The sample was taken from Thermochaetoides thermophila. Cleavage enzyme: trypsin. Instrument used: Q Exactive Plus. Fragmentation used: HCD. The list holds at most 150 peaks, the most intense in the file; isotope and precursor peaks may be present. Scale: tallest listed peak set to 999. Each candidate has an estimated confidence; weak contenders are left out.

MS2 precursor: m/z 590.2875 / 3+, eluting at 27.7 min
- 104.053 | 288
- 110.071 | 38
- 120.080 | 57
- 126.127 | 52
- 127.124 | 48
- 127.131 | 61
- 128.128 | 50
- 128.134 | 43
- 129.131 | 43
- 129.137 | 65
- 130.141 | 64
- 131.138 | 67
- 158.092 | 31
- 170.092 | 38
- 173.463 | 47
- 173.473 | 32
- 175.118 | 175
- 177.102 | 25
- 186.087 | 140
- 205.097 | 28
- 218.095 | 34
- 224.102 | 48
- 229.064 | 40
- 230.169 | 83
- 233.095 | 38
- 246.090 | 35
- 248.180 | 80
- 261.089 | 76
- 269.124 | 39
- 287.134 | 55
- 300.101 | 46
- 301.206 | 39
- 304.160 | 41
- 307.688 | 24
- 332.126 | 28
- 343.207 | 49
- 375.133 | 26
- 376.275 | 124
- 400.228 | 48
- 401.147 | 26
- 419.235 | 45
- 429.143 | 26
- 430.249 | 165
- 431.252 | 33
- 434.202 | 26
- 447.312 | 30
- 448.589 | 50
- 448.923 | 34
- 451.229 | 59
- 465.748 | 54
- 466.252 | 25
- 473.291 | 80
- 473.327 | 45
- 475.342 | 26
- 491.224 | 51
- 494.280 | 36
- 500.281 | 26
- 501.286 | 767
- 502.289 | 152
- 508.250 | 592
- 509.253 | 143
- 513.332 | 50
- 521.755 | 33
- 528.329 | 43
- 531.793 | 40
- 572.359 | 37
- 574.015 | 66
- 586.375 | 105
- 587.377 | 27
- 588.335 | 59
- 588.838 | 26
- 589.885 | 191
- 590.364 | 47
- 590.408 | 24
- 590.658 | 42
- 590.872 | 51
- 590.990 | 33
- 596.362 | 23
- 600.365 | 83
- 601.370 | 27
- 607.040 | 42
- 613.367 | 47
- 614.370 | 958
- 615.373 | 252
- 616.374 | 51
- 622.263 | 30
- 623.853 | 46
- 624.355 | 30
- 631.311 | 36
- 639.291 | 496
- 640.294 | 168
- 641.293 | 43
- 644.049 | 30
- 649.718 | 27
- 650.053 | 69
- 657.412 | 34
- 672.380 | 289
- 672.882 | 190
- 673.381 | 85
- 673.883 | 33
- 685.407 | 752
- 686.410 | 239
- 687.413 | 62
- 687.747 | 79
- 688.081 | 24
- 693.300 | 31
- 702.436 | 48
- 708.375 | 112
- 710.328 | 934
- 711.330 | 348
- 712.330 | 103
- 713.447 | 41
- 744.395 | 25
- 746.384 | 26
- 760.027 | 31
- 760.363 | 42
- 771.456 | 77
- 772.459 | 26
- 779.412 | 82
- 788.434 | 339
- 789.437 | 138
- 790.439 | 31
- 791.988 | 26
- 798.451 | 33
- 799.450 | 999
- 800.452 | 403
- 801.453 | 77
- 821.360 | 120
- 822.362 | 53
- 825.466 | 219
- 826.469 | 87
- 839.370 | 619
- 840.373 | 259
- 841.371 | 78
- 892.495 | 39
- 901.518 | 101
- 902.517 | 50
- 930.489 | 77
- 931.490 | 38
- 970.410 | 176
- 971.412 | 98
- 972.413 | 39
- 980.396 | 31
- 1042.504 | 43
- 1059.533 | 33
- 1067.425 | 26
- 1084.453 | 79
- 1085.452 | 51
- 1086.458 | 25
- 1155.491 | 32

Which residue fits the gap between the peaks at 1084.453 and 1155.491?
A gap of 71.038 fits alanine (A), residue mass 71.037.

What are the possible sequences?
1) [+229.1629]-AEAIANMEAMGFER (prob. 0.99)

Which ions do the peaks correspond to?
b6+ 799.450, b4+ 614.370, y6+ 710.328, b3+ 501.286, b5+ 685.407, y7+ 839.370, y4+ 508.250, y5+ 639.291, b6+ iso1 800.452, y6+ iso1 711.330, Imm-M 104.053, y7+ iso1 840.373, b4+ iso1 615.373, b5+ iso1 686.410, y8+ 970.410, y1+ 175.118, y5+ iso1 640.294, b2+ 430.249, b3+ iso1 502.289, y4+ iso1 509.253, int(AN) 186.087, y7-H2O+ 821.360, a4+ 586.375, y6+ iso2 712.330, y8+ iso1 971.412, tag ion 230.169, a3+ 473.291, y9+ 1084.453, y7+ iso2 841.371, b7+ 930.489, b6+ iso2 801.453, a6+ 771.456, int(ME) 261.089, reporter 131.138, reporter 129.137, reporter 130.141, b5+ iso2 687.413, reporter 127.131, y3+ 451.229, Imm-F 120.080, y2-NH3+ 287.134, y7-H2O+ iso1 822.362, reporter 126.127, y9+ iso1 1085.452, y4-NH3+ 491.224, b4+ iso2 616.374, reporter 128.128, reporter 127.124, reporter 128.134, b8-NH3+ 1042.504, y5+ iso2 641.293, reporter 129.131, y2+ 304.160, b1+ 301.206, y8+ iso2 972.413, b7+ iso1 931.490, int(ME-CO) 233.095, int(NM) 246.090, a5+ 657.412, int(NM-CO) 218.095, b8+ 1059.533, b2+ iso1 431.252, y10+ 1155.491, y1-NH3+ 158.092, y6-NH3+ 693.300, y5-NH3+ 622.263, int(GF) 205.097, int(MEA) 332.126, a4+ iso1 587.377, int(NME) 375.133, y3-NH3+ 434.202, y9-NH3+ 1067.425, a6+ iso1 772.459, y9+ iso2 1086.458, int(GF-CO) 177.102, b4-H2O+ 596.362

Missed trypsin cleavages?
No missed cleavages.